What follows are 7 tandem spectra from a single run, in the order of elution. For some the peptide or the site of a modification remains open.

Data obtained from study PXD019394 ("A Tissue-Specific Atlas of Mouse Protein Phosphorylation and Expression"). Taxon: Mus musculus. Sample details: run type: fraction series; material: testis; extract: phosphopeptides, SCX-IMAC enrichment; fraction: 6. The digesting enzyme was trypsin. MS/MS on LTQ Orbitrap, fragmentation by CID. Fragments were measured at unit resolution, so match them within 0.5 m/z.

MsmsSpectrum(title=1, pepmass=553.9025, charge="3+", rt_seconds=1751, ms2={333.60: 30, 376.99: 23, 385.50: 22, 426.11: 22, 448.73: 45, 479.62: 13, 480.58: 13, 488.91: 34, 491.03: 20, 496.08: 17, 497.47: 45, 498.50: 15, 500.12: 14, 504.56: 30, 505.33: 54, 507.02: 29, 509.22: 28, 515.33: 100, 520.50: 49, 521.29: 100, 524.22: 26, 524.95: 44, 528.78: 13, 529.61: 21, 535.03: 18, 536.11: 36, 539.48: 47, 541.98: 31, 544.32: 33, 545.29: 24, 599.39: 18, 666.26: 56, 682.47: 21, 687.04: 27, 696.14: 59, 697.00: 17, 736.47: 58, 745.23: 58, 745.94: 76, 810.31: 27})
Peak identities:
ion	m/z
b4	426.11
b9-98(2+)	448.73
precursor-98(3+)	521.29
y14(3+)	535.03
y6	666.26
y12(2+)	696.14
y13(2+)	745.23
Call: GIVRSPC[Carbamidomethyl]GS[Phospho]PTGS[Phospho]PK
Estimated confidence: 0.45
Lower-ranked matches: GIVRS[Phospho]PC[Carbamidomethyl]GSPTGS[Phospho]PK (0.40)
The peaks do not settle the modification site.

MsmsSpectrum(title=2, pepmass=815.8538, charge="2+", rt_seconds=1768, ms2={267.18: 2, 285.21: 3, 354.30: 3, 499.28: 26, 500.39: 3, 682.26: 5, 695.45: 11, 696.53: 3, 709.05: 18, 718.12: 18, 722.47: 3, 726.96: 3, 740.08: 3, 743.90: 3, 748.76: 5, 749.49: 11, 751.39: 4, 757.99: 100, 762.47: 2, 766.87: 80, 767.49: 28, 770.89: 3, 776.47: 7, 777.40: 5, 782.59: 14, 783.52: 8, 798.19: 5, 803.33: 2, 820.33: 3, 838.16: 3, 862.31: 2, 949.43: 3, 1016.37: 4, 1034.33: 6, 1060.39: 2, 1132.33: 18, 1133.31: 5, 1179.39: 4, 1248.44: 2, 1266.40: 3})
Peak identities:
ion	m/z
b2-18	267.18
b2	285.21
b3-98	354.30
y4	499.28
y4+i	500.39
b5	682.26
y6	695.45
y6+i	696.53
b6-98	751.39
precursor-98(2+)	766.87
y7	782.59
y7+i	783.52
b7-98	838.16
y8	949.43
b8-17	1016.37
b9-98	1034.33
y9-18	1060.39
b9	1132.33
b9+i	1133.31
y10	1179.39
y11-98	1248.44
Call: RQS[Phospho]TES[Phospho]SPVPLNR
Estimated confidence: 0.50
Lower-ranked matches: RQS[Phospho]TESS[Phospho]PVPLNR (0.40)
The peaks do not settle the modification site.

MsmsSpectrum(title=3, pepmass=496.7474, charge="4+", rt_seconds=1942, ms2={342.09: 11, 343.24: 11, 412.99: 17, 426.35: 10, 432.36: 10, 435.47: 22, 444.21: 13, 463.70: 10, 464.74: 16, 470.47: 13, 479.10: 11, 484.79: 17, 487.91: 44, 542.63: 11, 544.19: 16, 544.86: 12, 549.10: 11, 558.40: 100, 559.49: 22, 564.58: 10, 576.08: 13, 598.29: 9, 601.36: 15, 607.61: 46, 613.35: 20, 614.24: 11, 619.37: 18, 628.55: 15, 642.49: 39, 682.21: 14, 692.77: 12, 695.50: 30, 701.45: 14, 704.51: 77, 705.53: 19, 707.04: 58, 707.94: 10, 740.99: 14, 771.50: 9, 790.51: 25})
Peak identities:
ion	m/z
y4	444.21
b12(2+)	558.40
b14(2+)	642.49
y6	701.45
b15(2+)	707.04
Call: S[Phospho]ETAPAAPAAPAPAEKTPVK
Estimated confidence: 0.70
Lower-ranked matches: SET[Phospho]APAAPAAPAPAEKTPVK (0.20)
The peaks do not settle the modification site.

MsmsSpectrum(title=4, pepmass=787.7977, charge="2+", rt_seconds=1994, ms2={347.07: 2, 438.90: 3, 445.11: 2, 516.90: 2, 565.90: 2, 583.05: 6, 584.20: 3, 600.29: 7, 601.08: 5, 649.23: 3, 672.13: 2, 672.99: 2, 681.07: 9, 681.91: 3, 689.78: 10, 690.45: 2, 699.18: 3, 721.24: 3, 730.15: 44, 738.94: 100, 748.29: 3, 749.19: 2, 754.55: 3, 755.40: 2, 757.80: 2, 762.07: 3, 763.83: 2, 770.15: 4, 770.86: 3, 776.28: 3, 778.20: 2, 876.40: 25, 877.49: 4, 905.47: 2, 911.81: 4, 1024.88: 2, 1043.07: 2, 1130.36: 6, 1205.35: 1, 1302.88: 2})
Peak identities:
ion	m/z
b3-98	347.07
y7(2+)	438.90
y9(2+)	565.90
y10-98(2+)	600.29
b5-98	601.08
y10(2+)	649.23
b5-18	681.07
b5	699.18
precursor-98(2+)	738.94
y7	876.40
y7+i	877.49
y9	1130.36
b10-98	1205.35
Call: NYS[Phospho]SS[Phospho]PPC[Carbamidomethyl]HLPR
Estimated confidence: 0.90
Lower-ranked matches: NYS[Phospho]S[Phospho]SPPC[Carbamidomethyl]HLPR (0.05)
The peaks do not settle the modification site.
PTMs: phosphorylation on S3, phosphorylation on S5 and carbamidomethylation on C8
Error: +1.4 ppm
Backbone bonds with an ion: 3 of 11

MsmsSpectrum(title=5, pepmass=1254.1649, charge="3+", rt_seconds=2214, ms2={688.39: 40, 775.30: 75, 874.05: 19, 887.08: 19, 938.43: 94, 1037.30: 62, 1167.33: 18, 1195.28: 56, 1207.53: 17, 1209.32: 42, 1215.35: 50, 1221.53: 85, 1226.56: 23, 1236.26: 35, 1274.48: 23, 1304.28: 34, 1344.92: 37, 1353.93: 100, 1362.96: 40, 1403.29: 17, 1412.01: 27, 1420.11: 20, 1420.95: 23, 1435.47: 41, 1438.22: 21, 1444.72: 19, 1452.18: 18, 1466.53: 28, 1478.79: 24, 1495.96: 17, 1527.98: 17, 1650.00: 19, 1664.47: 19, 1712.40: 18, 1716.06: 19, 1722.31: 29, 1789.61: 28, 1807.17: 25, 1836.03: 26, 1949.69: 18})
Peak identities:
ion	m/z
y7	688.39
y8	775.30
y9	938.43
y10	1037.30
y12	1195.28
precursor-98(3+)	1221.53
y22(2+)	1226.56
b20-18(2+)	1274.48
b23-98(2+) or b22(2+)	1362.96
b23-18(2+) or b23-17(2+)	1403.29
b23(2+)	1412.01
b11	1438.22
b24-98(2+)	1444.72
y27-98(2+)	1495.96
b25-18(2+)	1527.98
y29-18(2+)	1650.00
b28(2+)	1664.47
Call: EWKNNPES[Phospho]DEETNTDEET[Phospho]EQSAVYSPSANTAK
Estimated confidence: 0.25
Lower-ranked matches: EWKNNPES[Phospho]DEET[Phospho]NTDEETEQSAVYSPSANTAK (0.20); EWKNNPES[Phospho]DEETNT[Phospho]DEETEQSAVYSPSANTAK (0.20); EWKNNPES[Phospho]DEETNTDEETEQS[Phospho]AVYSPSANTAK (0.10)
The peaks do not settle the modification site.

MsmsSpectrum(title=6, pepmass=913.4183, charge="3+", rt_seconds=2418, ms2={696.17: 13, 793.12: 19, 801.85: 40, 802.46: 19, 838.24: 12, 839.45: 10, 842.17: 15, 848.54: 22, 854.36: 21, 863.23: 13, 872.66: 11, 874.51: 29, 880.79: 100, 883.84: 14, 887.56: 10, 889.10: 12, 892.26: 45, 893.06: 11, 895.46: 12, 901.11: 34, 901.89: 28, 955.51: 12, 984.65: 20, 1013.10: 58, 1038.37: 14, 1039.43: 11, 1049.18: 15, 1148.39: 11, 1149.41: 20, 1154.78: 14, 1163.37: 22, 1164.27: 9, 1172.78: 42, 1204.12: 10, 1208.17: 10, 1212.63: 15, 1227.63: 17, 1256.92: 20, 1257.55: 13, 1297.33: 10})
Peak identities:
ion	m/z
y15(2+)	801.85
precursor-98(3+)	880.79
y16(2+)	892.26
b12	955.51
y18(2+)	984.65
y19(2+)	1013.10
y22(2+) or b24(2+)	1148.39
y24(2+)	1227.63
Call: AAAASAAEAGIAT[Phospho]PGTEGERDSDDALLK
Estimated confidence: 0.40
Lower-ranked matches: AAAASAAEAGIATPGTEGERDS[Phospho]DDALLK (0.15)
The peaks do not settle the modification site.

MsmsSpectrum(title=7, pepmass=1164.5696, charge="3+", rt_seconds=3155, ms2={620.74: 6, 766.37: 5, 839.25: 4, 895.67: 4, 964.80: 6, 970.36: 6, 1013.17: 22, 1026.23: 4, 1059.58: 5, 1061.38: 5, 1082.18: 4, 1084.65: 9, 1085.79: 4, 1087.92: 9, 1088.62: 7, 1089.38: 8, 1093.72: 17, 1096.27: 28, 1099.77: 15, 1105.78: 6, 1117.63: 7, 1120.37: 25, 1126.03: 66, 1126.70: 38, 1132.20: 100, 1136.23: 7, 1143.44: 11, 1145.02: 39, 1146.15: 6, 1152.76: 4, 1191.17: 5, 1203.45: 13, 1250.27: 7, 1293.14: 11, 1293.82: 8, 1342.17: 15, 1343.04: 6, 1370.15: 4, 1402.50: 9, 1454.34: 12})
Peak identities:
ion	m/z
y18(2+)	1013.17
y28(3+)	1059.58
y19-17(2+) or y19-18(2+)	1087.92
b20(2+) or y30-98(3+)	1093.72
y19(2+) or y20-98(2+)	1096.27
y9	1120.37
y30(3+)	1126.03
precursor-98(3+)	1132.20
y20(2+)	1145.02
y21-98(2+)	1152.76
b11	1203.45
y22(2+)	1250.27
y24-98(2+)	1293.14
y23(2+) or b24(2+)	1293.82
y24(2+)	1342.17
y12	1402.50
y26(2+)	1454.34
Call: DLSTS[Phospho]PKPSPIPS[Phospho]PVLGQKPNASQSLLAWC[Carbamidomethyl]R
Estimated confidence: 0.55
Lower-ranked matches: DLS[Phospho]TSPKPSPIPS[Phospho]PVLGQKPNASQSLLAWC[Carbamidomethyl]R (0.20); DLST[Phospho]SPKPSPIPS[Phospho]PVLGQKPNASQSLLAWC[Carbamidomethyl]R (0.10)
The peaks do not settle the modification site.